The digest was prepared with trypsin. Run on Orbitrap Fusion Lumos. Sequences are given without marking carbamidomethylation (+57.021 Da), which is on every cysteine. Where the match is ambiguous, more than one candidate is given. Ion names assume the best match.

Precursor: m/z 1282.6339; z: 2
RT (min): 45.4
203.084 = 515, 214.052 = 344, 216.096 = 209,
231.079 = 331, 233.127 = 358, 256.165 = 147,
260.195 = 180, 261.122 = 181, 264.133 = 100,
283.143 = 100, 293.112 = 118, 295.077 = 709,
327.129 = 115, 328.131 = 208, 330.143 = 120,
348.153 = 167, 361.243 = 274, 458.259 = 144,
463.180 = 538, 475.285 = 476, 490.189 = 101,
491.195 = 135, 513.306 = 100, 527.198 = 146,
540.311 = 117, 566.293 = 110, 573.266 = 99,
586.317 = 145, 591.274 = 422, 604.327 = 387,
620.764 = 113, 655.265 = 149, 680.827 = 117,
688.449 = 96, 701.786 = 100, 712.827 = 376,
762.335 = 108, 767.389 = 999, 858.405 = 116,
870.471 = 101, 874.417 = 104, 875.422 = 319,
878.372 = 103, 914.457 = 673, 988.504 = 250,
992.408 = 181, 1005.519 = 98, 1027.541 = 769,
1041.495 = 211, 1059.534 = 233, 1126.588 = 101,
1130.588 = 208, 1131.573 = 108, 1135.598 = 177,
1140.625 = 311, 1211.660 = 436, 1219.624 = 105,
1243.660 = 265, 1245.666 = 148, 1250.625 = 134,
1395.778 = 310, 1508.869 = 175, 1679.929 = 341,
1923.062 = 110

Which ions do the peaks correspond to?
216.096 -> NT internal | 231.079 -> b2-CH4SO+ | 233.127 -> PY-CO internal | 256.165 -> IAA internal | 260.195 -> y2+ | 261.122 -> PY internal | 293.112 -> YE internal | 295.077 -> b2+ | 328.131 -> b3-CH4SO+ | 330.143 -> PYS-H2O internal | 348.153 -> PYS internal | 361.243 -> y3+ | 458.259 -> y4-NH3+ | 463.180 -> PYSD internal | 475.285 -> y4+ | 491.195 -> b4-CH4SO+ | 586.317 -> y5-H2O+ | 591.274 -> PYSDK internal | 604.327 -> y5+ | 712.827 -> b13++ | 767.389 -> y6+ | 878.372 -> b8-CH4SO+ | 914.457 -> y7+ | 992.408 -> b9-CH4SO+ | 1027.541 -> y8+ | 1126.588 -> y20-H2O++ | 1135.598 -> y20++ | 1140.625 -> y9+ | 1211.660 -> y10+ | 1395.778 -> y12+ | 1508.869 -> y13+ | 1679.929 -> y15+ | 1923.062 -> y17+

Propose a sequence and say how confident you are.
1) M(ox)M(ox)PYSDKGNLIAAILFYENTLK (0.99)

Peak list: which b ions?
b2 and b13.

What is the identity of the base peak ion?
Peak at m/z 767.389, assigned y6+: the last 6 residues (YENTLK), charge 1+.

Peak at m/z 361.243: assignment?
m/z 361.243, ion y3+, the last 3 residues (TLK), charge 1+.

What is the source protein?
Uncharacterized protein (Fjoh_3206, A5FEZ9), residues 118 to 139 (shared; other genes: 1).